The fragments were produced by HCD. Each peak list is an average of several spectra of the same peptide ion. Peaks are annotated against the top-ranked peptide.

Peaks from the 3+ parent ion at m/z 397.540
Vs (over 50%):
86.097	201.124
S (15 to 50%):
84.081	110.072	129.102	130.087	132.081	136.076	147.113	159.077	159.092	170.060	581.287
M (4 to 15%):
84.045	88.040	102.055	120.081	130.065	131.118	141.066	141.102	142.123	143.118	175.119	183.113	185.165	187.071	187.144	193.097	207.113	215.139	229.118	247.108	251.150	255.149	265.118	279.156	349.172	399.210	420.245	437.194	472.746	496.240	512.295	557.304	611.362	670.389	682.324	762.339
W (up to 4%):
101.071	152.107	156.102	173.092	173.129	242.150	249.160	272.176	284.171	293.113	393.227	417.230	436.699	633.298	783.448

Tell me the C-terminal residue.
Lysine, K.

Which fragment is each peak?
E-H2O immonium (84.045) | K-NH3 immonium (84.081) | L/I immonium (86.097) | a1+ (88.040) | E immonium (102.055) | H immonium (110.072) | y1-H2O+ (129.102) | y1-NH3+ (130.087) | Y immonium (136.076) | y1+ (147.113) | a2+ (201.124) | b2+ (229.118) | internal LH (251.150) | internal EY-CO (265.118) | y5++ (279.156) | internal EY (293.113) | y7++ (417.230) | y4+ (420.245) | y8-H2O++ (472.746) | y5+ (557.304) | y6+ (670.389)

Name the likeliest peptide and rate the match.
DLEYLHSSVK
ID confidence: 0.99